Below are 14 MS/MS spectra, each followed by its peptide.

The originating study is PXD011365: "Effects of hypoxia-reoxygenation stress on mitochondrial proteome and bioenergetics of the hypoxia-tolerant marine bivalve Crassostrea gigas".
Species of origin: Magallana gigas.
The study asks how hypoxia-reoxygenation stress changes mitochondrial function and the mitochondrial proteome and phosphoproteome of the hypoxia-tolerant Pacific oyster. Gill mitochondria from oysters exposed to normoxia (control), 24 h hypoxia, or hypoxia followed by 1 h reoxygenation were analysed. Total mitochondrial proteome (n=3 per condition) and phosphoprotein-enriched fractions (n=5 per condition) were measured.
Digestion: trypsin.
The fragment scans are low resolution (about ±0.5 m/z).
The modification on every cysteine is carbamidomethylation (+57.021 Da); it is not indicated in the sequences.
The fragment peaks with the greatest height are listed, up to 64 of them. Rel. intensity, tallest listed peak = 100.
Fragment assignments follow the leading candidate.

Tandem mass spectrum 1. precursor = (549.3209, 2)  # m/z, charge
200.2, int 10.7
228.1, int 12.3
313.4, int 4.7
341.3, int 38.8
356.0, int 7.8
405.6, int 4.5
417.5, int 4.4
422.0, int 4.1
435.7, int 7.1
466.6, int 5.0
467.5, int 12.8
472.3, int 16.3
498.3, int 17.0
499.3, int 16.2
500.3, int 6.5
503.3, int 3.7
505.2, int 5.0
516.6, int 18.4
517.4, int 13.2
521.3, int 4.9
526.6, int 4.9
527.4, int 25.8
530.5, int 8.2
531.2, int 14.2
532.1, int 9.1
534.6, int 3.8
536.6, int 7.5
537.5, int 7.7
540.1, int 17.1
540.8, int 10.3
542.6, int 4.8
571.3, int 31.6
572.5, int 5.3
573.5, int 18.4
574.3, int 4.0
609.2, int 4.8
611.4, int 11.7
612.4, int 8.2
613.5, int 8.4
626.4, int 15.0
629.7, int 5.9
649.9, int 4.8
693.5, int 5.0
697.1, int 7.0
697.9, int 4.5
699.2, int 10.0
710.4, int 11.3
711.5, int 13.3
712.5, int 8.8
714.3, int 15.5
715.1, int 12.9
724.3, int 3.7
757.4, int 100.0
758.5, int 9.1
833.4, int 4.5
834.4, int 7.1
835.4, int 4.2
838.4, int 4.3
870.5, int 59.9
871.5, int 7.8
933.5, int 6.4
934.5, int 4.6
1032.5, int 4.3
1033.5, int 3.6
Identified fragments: 472.3 is y4, 571.3 is y5 +V, 757.4 is y6 +W, 870.5 is y7 +L, 435.7 is y7 2+, 228.1 is b2 +NL, 341.3 is b3 +L, 527.4 is b4 +W, 626.4 is b5 +V, 838.4 is b7 +PD, 609.2 is b5-NH3, 933.5 is b8-H2O, 200.2 is a2, 313.4 is a3, 572.5 is y5 isotope, 758.5 is y6 isotope, 871.5 is y7 isotope
Putative peptide: NLLWVPDIK
Confidence in the match: confident
Other possibilities: none
Chemical formula: C53H84N12O13
Precursor mass error: -0.8 ppm
Share of listed intensity explained: 48%
Backbone bonds with an ion: 5 of 8
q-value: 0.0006

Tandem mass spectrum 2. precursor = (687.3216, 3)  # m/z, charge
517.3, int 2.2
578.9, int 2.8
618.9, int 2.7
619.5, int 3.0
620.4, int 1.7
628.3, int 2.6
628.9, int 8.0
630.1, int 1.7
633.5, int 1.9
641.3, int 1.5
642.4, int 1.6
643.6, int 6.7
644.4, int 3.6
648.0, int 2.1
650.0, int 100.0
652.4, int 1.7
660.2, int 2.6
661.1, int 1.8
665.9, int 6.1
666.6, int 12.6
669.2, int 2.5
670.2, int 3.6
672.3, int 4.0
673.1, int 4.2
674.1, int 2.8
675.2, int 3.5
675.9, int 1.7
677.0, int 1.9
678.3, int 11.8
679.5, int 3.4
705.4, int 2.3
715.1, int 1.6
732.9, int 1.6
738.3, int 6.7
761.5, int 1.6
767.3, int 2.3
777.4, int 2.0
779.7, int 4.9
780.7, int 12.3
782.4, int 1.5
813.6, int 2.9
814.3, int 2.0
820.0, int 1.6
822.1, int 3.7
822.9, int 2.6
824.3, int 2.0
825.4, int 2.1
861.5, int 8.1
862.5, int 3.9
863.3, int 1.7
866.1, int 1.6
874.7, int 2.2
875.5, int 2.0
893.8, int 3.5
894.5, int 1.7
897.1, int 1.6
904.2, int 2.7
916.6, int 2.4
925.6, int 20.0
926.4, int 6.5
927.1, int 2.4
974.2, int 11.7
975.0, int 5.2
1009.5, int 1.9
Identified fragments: 578.9 is y9 2+, 861.5 is y14 2+, 925.6 is y16 2+ +GA, 974.2 is y17 2+ +P, 650.0 is y17 3+ or b12 2+
Putative peptide: IPGAYGDTEM[Oxidation]FTEEDIKK
Confidence in the match: confident
Other possibilities: none
Chemical formula: C90H138N20O33S
Precursor mass error: -1.3 ppm
Share of listed intensity explained: 42%
Backbone bonds with an ion: 4 of 17
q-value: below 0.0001

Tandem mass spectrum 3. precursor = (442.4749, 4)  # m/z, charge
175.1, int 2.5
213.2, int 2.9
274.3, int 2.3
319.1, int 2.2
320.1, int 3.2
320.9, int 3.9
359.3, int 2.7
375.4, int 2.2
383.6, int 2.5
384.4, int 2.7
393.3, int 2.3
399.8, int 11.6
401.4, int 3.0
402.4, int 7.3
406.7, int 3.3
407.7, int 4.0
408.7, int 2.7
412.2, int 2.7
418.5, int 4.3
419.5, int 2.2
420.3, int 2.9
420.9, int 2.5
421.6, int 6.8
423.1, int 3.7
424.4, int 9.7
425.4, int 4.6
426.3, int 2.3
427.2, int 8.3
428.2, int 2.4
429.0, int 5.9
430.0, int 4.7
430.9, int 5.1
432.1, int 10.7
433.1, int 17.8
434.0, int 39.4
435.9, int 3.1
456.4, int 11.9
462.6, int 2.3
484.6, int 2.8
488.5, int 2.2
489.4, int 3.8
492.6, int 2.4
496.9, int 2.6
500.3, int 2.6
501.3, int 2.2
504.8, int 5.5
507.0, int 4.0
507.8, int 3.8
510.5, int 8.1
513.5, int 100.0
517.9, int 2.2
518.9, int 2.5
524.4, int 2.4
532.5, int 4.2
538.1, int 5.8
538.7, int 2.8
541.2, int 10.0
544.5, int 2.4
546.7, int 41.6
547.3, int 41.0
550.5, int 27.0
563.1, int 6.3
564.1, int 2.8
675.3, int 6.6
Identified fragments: 175.1 is y1 +R, 274.3 is y2 +V, 489.4 is y4 +NT, 399.8 is y10 3+, 513.5 is y13 3+ +PED, 427.2 is b11 3+, 541.2 is y14-H2O 3+, 456.4 is b4 or y8 2+, 546.7 is b9 2+ or y5
Putative peptide: KTPEDREVHEGNTVR
Confidence in the match: confident
Other possibilities: none
Chemical formula: C72H119N25O27
Precursor mass error: -0.1 ppm
Share of listed intensity explained: 37%
Backbone bonds with an ion: 5 of 14
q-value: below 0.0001

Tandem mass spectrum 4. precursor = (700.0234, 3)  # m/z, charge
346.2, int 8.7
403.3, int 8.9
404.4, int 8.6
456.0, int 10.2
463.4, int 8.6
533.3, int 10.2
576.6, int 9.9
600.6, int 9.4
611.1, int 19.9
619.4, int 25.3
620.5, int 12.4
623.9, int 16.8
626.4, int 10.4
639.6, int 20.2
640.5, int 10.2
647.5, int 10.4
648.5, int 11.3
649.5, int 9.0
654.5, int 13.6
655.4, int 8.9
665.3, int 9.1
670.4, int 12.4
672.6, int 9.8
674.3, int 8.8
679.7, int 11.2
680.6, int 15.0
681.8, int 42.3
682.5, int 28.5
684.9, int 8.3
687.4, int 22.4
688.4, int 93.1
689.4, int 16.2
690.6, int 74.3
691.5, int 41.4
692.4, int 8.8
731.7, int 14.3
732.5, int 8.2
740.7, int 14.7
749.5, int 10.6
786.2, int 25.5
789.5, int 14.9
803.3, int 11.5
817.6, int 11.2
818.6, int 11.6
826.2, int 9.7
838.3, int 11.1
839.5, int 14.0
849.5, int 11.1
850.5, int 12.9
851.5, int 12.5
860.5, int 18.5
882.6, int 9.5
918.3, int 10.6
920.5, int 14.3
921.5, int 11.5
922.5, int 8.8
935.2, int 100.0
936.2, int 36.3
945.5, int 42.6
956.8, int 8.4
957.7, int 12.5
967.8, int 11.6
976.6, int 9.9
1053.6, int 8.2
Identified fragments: 619.4 is y6, 690.6 is y7 +A, 860.5 is y9 +GL, 786.2 is y15 2+, 935.2 is y18 2+ +PSN, 648.5 is b12 2+, 740.7 is b14 2+ +LA, 945.5 is b9-NH3, 976.6 is b19 2+ or y19-H2O 2+, 620.5 is y6 isotope, 691.5 is y7 isotope
Putative peptide: QTPSNPIHSFEGLASQSGIK
Confidence in the match: probable
Other possibilities: none
Chemical formula: C91H144N26O31
Precursor mass error: -0.3 ppm
Share of listed intensity explained: 33%
Backbone bonds with an ion: 6 of 19
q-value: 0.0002

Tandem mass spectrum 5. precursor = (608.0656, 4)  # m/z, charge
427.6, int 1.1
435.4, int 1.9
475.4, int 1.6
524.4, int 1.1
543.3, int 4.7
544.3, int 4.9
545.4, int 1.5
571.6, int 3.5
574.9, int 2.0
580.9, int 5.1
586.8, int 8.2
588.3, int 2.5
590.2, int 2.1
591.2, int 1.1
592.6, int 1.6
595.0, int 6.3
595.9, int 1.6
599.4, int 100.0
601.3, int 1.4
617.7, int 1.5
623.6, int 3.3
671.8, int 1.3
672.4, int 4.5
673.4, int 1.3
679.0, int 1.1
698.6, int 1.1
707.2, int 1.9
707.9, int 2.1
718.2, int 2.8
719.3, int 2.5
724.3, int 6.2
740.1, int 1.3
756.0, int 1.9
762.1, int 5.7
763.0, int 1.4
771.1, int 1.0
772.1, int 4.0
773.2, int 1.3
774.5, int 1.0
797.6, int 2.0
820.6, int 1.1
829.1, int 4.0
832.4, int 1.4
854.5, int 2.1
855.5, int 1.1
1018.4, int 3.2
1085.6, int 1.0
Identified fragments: 544.3 is y5, 672.4 is y6 +Q, 772.1 is b14 2+, 829.1 is b15 2+ +N, 586.8 is b16 3+ +T, 545.4 is y5 isotope, 673.4 is y6 isotope
Putative peptide: ELHDLAGQHEVIAENTQGQVIK
Confidence in the match: probable
Other possibilities: none
Chemical formula: C104H169N31O36
Precursor mass error: -0.6 ppm
Share of listed intensity explained: 13%
Backbone bonds with an ion: 4 of 21
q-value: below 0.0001
Source protein: Formin-binding protein 1-like protein (A0A8W8KZG0)
Location: 78-99
Organism: Magallana gigas

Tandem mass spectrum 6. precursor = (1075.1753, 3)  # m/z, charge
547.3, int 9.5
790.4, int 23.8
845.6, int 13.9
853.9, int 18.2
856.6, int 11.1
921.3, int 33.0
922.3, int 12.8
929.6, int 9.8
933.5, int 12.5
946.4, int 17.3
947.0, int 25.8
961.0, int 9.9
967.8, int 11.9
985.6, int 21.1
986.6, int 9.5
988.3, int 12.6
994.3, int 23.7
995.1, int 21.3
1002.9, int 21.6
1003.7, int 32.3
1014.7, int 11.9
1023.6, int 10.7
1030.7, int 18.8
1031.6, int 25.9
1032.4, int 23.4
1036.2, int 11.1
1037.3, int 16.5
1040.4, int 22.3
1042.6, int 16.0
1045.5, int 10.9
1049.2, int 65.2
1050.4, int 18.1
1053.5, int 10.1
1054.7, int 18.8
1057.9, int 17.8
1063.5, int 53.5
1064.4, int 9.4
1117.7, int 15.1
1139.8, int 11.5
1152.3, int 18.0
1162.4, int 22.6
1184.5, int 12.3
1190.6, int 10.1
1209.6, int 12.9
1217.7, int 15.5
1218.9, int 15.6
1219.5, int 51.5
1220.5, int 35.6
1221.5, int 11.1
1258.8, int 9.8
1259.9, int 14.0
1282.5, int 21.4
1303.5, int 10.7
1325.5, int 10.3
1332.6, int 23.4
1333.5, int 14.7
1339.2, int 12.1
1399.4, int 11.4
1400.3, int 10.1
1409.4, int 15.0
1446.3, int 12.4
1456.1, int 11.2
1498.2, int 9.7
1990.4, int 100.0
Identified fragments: 547.3 is y5, 790.4 is y7 +EN, 921.3 is y8 +M, 1162.4 is y10 +IQ, 1219.5 is y11 +G, 1332.6 is y12 +L, 1303.5 is y25 2+, 1409.4 is y27 2+ +PN, 1190.6 is b11, 853.9 is b16 2+, 946.4 is b18 2+ +NA, 1002.9 is b19 2+ +L, 1031.6 is b20 2+ +G, 1152.3 is b22 2+ +IQ, 1217.7 is b23 2+ +M, 1282.5 is b24 2+ +E, 1339.2 is b25 2+ +N, 922.3 is y8 isotope, 1220.5 is y11 isotope, 1333.5 is y12 isotope
Putative peptide: KYDPNNSGTVNGAQFLNALGIQMENGGEER
Confidence in the match: probable
Other possibilities: none
Chemical formula: C135H211N41O49S
Precursor mass error: +1.3 ppm
Share of listed intensity explained: 34%
Backbone bonds with an ion: 11 of 29
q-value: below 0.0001

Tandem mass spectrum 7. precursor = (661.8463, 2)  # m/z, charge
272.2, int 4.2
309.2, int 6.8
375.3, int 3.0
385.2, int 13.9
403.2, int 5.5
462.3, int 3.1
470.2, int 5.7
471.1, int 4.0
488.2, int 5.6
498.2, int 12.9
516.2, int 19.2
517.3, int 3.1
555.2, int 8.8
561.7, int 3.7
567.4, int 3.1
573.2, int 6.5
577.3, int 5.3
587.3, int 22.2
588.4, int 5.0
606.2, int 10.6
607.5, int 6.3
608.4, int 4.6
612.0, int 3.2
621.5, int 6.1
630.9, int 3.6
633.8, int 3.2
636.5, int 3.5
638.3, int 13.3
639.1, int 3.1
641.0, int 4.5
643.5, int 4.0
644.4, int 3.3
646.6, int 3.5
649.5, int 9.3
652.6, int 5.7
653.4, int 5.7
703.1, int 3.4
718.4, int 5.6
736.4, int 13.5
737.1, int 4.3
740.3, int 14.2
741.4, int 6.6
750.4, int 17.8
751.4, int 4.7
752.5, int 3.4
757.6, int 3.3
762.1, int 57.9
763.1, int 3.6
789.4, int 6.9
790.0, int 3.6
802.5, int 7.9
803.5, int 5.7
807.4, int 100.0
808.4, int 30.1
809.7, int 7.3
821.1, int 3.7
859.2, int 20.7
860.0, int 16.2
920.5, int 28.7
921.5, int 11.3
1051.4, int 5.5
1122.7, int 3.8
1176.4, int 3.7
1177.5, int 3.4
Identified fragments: 587.3 is y5, 750.4 is y6 +Y, 807.4 is y7 +G, 920.5 is y8 +I, 1051.4 is y9 +M, 1122.7 is y10 +A, 272.2 is b3 +EAA, 403.2 is b4 +M, 516.2 is b5 +I, 573.2 is b6 +G, 736.4 is b7 +Y, 1176.4 is b11, 789.4 is y7-H2O, 385.2 is b4-H2O, 498.2 is b5-H2O, 555.2 is b6-H2O, 488.2 is a5, 517.3 is b5 isotope, 588.4 is y5 isotope, 751.4 is y6 isotope, 808.4 is y7 isotope, 921.5 is y8 isotope, 1177.5 is b11 isotope
Putative peptide: EAAMIGYPVMIK
Confidence in the match: confident
Other possibilities: none
Chemical formula: C60H99N13O16S2
Precursor mass error: +0.5 ppm
Share of listed intensity explained: 53%
Backbone bonds with an ion: 7 of 11
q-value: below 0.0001

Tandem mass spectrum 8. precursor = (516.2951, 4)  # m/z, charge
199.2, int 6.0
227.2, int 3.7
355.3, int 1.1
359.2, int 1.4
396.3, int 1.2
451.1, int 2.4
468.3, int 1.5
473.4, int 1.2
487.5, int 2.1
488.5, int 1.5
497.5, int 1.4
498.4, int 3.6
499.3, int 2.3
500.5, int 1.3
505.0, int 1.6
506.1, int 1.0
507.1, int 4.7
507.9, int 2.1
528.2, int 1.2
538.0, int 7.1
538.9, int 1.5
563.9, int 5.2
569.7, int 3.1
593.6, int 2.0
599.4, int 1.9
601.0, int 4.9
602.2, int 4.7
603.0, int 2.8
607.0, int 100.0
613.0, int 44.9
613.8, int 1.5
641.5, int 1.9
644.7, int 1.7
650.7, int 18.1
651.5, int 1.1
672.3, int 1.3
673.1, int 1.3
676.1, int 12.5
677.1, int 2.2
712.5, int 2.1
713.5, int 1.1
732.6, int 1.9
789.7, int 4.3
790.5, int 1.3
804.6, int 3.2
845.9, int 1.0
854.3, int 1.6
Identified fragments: 538.0 is y9 2+, 676.1 is y11 2+ +FE, 451.1 is y11 3+, 789.7 is y13 2+ +NL, 613.0 is y15 3+ +EE, 650.7 is y16 3+ +I, 227.2 is b2 +II, 712.5 is b6, 199.2 is a2, 607.0 is y15-H2O 3+ or y5, 713.5 is b6 isotope
Putative peptide: IIEENLFEPLKEHPLLK
Confidence in the match: confident
Other possibilities: none
Chemical formula: C97H156N22O27
Precursor mass error: +0.1 ppm
Share of listed intensity explained: 73%
Backbone bonds with an ion: 5 of 16
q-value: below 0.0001
Source protein: DZIP3-like HEPN domain-containing protein (A0A8W8JTG4)
Location: 483-499
Organism: Magallana gigas

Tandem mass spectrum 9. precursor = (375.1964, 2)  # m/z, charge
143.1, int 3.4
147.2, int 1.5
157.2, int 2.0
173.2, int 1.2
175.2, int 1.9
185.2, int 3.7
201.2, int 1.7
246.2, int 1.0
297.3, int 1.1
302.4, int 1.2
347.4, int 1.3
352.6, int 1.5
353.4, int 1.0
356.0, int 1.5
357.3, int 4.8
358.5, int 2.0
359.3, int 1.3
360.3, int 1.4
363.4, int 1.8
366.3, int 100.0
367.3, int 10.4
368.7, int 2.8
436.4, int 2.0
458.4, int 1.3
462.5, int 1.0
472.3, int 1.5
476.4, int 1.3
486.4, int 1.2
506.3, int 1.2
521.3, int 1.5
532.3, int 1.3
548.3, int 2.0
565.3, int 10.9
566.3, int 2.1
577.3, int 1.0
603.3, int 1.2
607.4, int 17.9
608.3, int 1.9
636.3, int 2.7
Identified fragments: 607.4 is y5, 143.1 is b2 +AA, 366.3 is p-H2O 2+, 608.3 is y5 isotope
Putative peptide: AATDIMK
Confidence in the match: probable
Other possibilities: none
Chemical formula: C31H56N8O11S
Precursor mass error: -0.9 ppm
Share of listed intensity explained: 61%
Backbone bonds with an ion: 1 of 6
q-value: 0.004

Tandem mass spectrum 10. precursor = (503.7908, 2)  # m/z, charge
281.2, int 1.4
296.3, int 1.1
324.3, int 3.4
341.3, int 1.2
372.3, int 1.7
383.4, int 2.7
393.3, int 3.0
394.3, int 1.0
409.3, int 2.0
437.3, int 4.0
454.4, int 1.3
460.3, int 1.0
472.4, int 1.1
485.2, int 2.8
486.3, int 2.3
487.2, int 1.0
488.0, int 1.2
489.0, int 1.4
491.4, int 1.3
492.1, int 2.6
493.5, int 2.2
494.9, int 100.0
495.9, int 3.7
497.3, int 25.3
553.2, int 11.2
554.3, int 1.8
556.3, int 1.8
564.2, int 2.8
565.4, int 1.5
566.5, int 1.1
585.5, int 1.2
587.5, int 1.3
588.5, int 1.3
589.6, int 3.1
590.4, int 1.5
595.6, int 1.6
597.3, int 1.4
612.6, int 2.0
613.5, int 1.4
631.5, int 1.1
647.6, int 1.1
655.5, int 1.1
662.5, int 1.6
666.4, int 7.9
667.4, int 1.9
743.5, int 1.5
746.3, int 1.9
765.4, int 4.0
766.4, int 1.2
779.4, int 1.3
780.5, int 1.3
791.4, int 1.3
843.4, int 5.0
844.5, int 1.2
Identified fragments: 393.3 is y3 +FVK, 553.2 is y4 +C, 666.4 is y5 +L, 765.4 is y6 +V, 383.4 is y6 2+, 324.3 is b3-NH3, 437.3 is b4-NH3, 843.4 is b7-NH3, 494.9 is p-H2O 2+, 394.3 is y3 isotope, 554.3 is y4 isotope, 667.4 is y5 isotope, 766.4 is y6 isotope, 844.5 is b7-NH3 isotope
Putative peptide: QLVLCFVK
Confidence in the match: confident
Other possibilities: none
Chemical formula: C47H79N11O11S
Precursor mass error: -1.1 ppm
Share of listed intensity explained: 63%
Backbone bonds with an ion: 4 of 7
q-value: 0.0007

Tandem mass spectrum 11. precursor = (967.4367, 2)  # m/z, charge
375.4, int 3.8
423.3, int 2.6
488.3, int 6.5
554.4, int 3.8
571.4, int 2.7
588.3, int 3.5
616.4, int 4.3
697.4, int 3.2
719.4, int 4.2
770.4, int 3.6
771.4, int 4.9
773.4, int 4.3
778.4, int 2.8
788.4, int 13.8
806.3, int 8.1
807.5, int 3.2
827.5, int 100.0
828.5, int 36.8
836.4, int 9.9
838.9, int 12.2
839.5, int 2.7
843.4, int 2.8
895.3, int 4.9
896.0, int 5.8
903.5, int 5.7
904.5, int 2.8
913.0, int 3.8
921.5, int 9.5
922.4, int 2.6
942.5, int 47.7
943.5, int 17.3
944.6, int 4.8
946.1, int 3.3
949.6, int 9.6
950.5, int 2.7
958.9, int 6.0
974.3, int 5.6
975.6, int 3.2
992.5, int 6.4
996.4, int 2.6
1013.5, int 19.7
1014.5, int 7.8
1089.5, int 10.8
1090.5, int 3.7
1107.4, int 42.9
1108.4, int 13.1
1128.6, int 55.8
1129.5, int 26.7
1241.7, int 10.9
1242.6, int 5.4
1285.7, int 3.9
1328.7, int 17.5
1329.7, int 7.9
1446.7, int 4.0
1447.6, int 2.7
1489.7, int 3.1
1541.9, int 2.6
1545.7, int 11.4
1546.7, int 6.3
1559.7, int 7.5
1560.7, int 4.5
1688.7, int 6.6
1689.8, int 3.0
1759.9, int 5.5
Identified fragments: 375.4 is y3 +EAR, 488.3 is y4 +L, 616.4 is y5 +Q, 827.5 is y7 +PN, 942.5 is y8 +D, 1013.5 is y9 +A, 1128.6 is y10 +D, 1241.7 is y11 +I, 1328.7 is y12 +S, 1545.7 is y14 +GC, 773.4 is y14 2+, 838.9 is y15 2+ +M, 806.3 is b8, 921.5 is b9 +D, 992.5 is b10 +A, 1107.4 is b11 +D, 1446.7 is b14 +PNQ, 1559.7 is b15 +L, 1688.7 is b16 +E, 1759.9 is b17 +A, 588.3 is b6-H2O, 788.4 is b8-H2O, 903.5 is b9-H2O, 974.3 is b10-H2O, 1089.5 is b11-H2O, 778.4 is a8, 807.5 is b8 isotope, 828.5 is y7 isotope, 904.5 is b9-H2O isotope, 922.4 is b9 isotope, 943.5 is y8 isotope, 1014.5 is y9 isotope, 1108.4 is b11 isotope, 1129.5 is y10 isotope, 1242.6 is y11 isotope, 1329.7 is y12 isotope, 1447.6 is b14 isotope, 1546.7 is y14 isotope, 1560.7 is b15 isotope, 1689.8 is b16 isotope
Putative peptide: GSLMGCSIDADPNQLEAR
Confidence in the match: confident
Other possibilities: none
Chemical formula: C77H128N24O30S2
Precursor mass error: -4.2 ppm
Share of listed intensity explained: 85%
Backbone bonds with an ion: 13 of 17
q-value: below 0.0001

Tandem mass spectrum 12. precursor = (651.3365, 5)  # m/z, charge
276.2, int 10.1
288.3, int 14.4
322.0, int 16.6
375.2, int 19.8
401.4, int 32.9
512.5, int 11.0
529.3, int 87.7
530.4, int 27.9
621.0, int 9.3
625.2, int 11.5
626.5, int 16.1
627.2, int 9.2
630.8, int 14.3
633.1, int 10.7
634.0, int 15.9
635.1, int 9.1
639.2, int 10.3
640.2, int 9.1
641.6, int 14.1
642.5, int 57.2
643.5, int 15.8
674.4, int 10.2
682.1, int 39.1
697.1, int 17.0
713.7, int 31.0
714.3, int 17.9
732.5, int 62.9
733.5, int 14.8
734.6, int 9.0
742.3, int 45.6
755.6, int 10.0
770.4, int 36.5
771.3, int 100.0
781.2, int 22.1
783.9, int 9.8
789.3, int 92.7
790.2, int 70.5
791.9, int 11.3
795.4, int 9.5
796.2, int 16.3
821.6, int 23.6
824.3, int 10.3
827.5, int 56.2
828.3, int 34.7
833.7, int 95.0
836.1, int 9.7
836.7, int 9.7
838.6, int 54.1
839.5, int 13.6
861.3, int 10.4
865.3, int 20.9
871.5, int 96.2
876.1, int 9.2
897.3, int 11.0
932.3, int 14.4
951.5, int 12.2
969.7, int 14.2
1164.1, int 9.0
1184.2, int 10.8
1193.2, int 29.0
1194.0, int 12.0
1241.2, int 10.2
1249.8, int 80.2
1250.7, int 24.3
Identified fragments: 288.3 is y2 +LR, 401.4 is y3 +L, 529.3 is y4 +Q, 642.5 is y5 +L, 322.0 is y5 2+, 755.6 is y6 +I, 969.7 is y8 +TL, 836.1 is y22 3+, 781.2 is b15 2+, 838.6 is b16 2+ +D, 1193.2 is b22 2+, 1249.8 is b23 2+ +L, 833.7 is b23 3+, 871.5 is b24 3+ +I, 1184.2 is b22-H2O 2+, 530.4 is y4 isotope, 643.5 is y5 isotope
Putative peptide: TAFDEAIAQLDAGKEDDYKDSTLILQLLR
Confidence in the match: probable
Other possibilities: none
Chemical formula: C143H230N36O50
Precursor mass error: -3.1 ppm
Share of listed intensity explained: 39%
Backbone bonds with an ion: 10 of 28
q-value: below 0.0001

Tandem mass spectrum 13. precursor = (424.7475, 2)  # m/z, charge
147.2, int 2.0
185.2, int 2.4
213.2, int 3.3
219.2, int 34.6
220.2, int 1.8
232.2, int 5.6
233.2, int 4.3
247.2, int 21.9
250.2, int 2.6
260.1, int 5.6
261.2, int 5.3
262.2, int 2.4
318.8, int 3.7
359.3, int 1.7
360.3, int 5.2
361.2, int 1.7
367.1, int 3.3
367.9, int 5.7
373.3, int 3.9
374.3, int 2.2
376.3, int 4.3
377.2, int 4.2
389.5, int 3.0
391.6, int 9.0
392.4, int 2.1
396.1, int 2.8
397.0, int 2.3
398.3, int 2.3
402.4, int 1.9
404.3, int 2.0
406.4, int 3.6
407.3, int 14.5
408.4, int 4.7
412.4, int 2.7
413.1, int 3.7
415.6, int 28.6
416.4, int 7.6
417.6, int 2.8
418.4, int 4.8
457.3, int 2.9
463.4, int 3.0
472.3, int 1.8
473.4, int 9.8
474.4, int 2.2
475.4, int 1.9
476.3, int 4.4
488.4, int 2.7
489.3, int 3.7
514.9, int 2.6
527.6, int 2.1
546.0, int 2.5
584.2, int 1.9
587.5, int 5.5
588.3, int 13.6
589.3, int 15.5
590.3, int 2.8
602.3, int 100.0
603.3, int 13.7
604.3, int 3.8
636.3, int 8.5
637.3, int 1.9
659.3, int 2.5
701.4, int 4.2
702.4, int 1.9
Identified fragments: 147.2 is y1 +K, 261.2 is y2 +N, 360.3 is y3 +V, 473.4 is y4 +L, 602.3 is y5 +E, 701.4 is y6 +V, 247.2 is b2 +FV, 376.3 is b3 +E, 489.3 is b4 +L, 588.3 is b5 +V, 219.2 is a2, 415.6 is p-H2O 2+, 361.2 is y3 isotope, 474.4 is y4 isotope, 603.3 is y5 isotope
Putative peptide: FVELVNK
Confidence in the match: confident
Other possibilities: none
Chemical formula: C40H65N9O11
Precursor mass error: +0.1 ppm
Share of listed intensity explained: 57%
Backbone bonds with an ion: 6 of 6
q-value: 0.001

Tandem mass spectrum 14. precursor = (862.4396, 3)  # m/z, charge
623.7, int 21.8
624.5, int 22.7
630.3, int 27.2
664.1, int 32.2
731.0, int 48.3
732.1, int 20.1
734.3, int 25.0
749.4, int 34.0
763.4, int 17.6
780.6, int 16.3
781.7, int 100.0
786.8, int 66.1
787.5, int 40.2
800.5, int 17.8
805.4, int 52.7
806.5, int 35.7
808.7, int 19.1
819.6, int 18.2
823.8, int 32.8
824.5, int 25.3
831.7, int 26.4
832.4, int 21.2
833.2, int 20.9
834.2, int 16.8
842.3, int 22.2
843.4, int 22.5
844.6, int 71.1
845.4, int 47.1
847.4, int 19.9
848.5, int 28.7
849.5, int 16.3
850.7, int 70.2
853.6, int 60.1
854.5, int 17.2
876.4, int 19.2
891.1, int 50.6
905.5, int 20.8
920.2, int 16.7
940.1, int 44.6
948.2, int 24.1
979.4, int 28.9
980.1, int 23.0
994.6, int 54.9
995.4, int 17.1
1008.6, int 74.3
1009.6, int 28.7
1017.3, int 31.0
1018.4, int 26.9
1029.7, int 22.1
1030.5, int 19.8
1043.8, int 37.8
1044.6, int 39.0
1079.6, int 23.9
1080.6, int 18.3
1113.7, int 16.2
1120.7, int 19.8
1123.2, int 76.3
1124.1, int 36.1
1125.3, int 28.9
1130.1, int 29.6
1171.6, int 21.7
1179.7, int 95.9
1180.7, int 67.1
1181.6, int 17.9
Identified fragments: 734.3 is y6, 805.4 is y7 +A, 731.0 is y13 2+, 940.1 is y17 2+, 1008.6 is y18 2+ +H, 1043.8 is y19 2+ +A, 1079.6 is y20 2+ +A, 1123.2 is y21 2+ +S, 1179.7 is y22 2+ +L, 891.1 is b17 2+, 905.5 is b9-H2O
Putative peptide: VQLSAAHSESDVDRAVDAFIEIGR
Confidence in the match: confident
Other possibilities: none
Chemical formula: C110H177N33O39
Precursor mass error: +3.4 ppm
Share of listed intensity explained: 25%
Backbone bonds with an ion: 9 of 23
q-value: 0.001